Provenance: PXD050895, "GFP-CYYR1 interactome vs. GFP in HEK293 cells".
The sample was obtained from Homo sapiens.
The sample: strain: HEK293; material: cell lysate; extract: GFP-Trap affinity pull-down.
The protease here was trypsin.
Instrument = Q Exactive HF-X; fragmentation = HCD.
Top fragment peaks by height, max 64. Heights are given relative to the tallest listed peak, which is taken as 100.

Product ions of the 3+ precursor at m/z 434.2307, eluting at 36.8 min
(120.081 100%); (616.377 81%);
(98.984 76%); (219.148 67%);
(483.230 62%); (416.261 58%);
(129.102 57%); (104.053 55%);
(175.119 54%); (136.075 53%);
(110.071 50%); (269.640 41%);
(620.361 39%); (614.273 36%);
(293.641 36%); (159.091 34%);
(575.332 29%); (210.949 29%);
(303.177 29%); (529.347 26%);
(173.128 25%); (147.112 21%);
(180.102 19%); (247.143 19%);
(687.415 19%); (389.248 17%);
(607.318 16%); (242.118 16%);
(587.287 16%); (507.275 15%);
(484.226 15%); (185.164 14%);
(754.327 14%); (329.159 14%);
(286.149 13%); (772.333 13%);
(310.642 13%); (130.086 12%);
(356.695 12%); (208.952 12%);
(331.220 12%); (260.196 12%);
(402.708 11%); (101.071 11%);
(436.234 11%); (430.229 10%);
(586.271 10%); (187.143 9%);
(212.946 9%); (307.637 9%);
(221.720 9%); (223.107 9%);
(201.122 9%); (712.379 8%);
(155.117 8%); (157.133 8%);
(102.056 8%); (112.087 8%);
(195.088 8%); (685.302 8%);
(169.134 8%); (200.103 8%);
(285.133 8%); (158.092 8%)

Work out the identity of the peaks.
- y1 +R, 175.119
- y2 +Q, 303.177
- y3 +I, 416.261
- y4 +L, 529.347
- y5 +S, 616.377
- y6 +A, 687.415
- b4, 483.230
- b4^2+, 242.118
- b5 +M, 614.273
- b5^2+, 307.637
- b6 +A, 685.302
- b7 +S, 772.333
- y1-NH3, 158.092
- y2-NH3, 286.149
- b7-H2O, 754.327
- a5, 586.271
- Q immonium, 101.071
- M immonium, 104.053
- R-NH3 immonium, 112.087

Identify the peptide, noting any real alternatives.
1) PRDNMASLIQR [very strong, 99%]

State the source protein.
2-aminoethanethiol dioxygenase (ADO, Q96SZ5), residues 2 to 12.